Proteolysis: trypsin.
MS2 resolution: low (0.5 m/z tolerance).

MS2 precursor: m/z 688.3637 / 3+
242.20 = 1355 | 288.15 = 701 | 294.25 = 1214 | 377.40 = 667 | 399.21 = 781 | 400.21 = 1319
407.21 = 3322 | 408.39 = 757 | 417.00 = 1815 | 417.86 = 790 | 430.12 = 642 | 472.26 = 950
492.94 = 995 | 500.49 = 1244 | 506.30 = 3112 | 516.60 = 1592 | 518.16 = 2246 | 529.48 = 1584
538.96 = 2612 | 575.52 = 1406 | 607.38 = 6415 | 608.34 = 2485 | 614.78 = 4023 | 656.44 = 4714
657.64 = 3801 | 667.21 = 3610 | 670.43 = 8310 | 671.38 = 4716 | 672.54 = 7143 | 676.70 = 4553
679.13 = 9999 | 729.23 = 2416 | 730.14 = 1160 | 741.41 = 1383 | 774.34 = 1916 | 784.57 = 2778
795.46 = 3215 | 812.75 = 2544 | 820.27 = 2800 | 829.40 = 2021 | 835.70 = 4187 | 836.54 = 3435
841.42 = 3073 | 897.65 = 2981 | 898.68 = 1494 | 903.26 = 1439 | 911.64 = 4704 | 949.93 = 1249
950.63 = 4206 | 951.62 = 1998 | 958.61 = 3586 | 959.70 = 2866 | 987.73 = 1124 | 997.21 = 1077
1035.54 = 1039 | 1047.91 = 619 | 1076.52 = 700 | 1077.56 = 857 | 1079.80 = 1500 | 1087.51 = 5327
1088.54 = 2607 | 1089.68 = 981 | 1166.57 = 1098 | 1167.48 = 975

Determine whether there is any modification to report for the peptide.
Yes, oxidation on M4 and oxidation on M17.

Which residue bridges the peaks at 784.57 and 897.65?
Taking the difference yields 113.08, in agreement with leucine or isoleucine (L/I), residue mass 113.08.

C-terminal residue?
Lysine [K].

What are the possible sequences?
LKPM(ox)QVALSEDDLTVLM(ox)K 99%

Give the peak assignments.
242.20 -> b(2), 294.25 -> y(2), 407.21 -> y(3), 408.39 -> y(3) 13C, 492.94 -> b(9)²⁺, 506.30 -> y(4), 607.38 -> y(5), 608.34 -> y(5) 13C, 614.78 -> b(11)²⁺, 672.54 -> b(12)²⁺, 729.23 -> b(13)²⁺, 784.57 -> b(7), 820.27 -> b(15)-H2O²⁺, 829.40 -> b(15)²⁺, 835.70 -> y(7), 897.65 -> b(8), 898.68 -> b(8) 13C, 911.64 -> y(16)²⁺, 950.63 -> y(8), 951.62 -> y(8) 13C, 1079.80 -> y(9), 1166.57 -> y(10), 1167.48 -> y(10) 13C

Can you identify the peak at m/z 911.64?
The m/z 911.64 peak is y(16)²⁺, meaning the last 16 residues (PMQVALSEDDLTVLMK), charge 2+.

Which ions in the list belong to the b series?
b2, b7, b8, b9, b11, b12, b13 and b15.

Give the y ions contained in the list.
y2, y3, y4, y5, y7, y8, y9, y10 and y16.